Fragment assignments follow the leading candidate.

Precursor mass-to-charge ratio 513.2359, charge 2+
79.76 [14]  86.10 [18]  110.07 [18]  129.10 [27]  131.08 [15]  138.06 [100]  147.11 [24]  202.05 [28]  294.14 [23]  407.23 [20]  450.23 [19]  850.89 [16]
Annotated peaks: 147.11 = y1 +K, 294.14 = y2 +M[Oxidation], 407.23 = y3 +L, 129.10 = y1-H2O, 86.10 = Imm-L/I
Best candidate: AM[Oxidation]EAAELM[Oxidation]K (strong)
Molecular formula: C41H72N10O16S2; Theoretical neutral mass: 1024.4569 Da; Precursor mass error: +0.3 ppm; Taxon: Streptococcus pneumoniae; Neutral mass: 1024.457 Da

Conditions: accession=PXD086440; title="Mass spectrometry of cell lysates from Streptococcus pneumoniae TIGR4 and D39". Organisms in this study: Streptococcus pneumoniae TIGR4 and Streptococcus pneumoniae D39. The peptides result from digestion with trypsin. Fragmentation was carried out by HCD, with Q Exactive HF as the instrument.